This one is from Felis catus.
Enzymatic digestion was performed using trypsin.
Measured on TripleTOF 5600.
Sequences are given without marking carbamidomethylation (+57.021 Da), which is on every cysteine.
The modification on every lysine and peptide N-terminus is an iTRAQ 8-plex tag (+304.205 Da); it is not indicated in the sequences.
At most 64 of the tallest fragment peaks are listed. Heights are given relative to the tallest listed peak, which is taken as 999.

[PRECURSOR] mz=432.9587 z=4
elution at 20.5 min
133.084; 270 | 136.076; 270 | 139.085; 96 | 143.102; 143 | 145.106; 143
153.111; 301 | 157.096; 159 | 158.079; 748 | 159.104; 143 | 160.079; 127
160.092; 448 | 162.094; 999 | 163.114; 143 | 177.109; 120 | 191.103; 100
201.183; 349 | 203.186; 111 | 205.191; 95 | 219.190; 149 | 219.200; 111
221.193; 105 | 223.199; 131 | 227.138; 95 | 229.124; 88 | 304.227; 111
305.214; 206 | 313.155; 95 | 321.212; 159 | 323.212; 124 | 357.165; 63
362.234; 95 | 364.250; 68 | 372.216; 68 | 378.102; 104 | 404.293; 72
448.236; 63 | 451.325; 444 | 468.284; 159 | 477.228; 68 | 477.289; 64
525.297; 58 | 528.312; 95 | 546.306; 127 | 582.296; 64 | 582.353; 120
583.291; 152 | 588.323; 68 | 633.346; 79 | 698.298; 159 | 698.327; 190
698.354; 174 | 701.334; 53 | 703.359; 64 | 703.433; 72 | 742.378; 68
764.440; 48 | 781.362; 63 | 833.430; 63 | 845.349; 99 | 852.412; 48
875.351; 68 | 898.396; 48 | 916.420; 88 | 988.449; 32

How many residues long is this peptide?
9 residues long.

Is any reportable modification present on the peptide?
Yes, the peptide carries oxidation on M4.

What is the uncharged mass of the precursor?
Subtract 1.00728 from the m/z and multiply the result by 4: 1727.806 Da.

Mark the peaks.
{"y1": 451.325, "y2": 582.353, "y3": 742.378, "b1": 468.284, "b3": 698.327, "b4": 845.349, "b5": 916.420, "b4-CH4SO": 781.362, "b5-H2O": 898.396, "imm(Y)": 136.076, "whole tag": 305.214}

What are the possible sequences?
YDDM(ox)AACMK, almost certain

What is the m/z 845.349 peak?
That's b4 at m/z 845.349, in other words the first 4 residues (YDDM), charge 1+.